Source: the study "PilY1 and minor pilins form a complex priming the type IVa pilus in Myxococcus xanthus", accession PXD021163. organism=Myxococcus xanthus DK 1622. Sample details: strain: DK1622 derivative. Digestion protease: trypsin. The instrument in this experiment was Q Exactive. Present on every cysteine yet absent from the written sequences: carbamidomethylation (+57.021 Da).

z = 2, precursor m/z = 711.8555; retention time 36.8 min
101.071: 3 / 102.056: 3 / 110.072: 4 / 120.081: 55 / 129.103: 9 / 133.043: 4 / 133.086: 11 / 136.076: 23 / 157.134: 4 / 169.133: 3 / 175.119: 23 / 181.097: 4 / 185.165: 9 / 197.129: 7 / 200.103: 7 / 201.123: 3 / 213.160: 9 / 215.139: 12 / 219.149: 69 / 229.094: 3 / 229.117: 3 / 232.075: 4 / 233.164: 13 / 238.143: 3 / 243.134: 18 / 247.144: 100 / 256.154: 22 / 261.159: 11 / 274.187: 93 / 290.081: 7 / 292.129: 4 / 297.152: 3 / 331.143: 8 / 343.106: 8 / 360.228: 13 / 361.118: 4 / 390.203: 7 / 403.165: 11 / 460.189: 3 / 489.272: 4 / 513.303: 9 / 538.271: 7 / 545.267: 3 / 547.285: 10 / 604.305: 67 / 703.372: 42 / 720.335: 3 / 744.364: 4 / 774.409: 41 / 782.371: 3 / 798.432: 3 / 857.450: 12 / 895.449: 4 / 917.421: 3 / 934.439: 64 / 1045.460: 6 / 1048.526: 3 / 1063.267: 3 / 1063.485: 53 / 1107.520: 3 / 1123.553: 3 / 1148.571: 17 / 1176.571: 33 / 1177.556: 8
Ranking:
1) VFLECAVGSADVR, confident
PTMs: only the fixed ones
Calculated mass: 1421.6973 Da
Error: -0.6 ppm
Intensity explained: 78%
Backbone bonds with an ion: 9 of 12
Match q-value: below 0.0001
Species: Myxococcus xanthus
Order not fixed by the main ion series: V1-F2, S9-D11
Assignments: 175.119 (y1), 274.187 (y2), 547.285 (y5), 604.305 (y6), 703.372 (y7), 774.409 (y8), 934.439 (y9), 1063.485 (y10), 1176.571 (y11), 247.144 (b2), 360.228 (b3), 489.272 (b4), 720.335 (b6), 917.421 (y9-NH3), 219.149 (a2), 215.139 (internal LE-CO), 232.075 (internal CA), 233.164 (internal FL-CO), 243.134 (internal LE), 261.159 (internal FL), 290.081 (internal EC), 331.143 (internal CAV), 343.106 (internal ECA-H2O), 361.118 (internal ECA), 390.203 (internal FLE), 403.165 (internal LEC), 460.189 (internal ECAV), 102.056 (Imm-E), 120.081 (Imm-F), 133.043 (Imm-C(cam))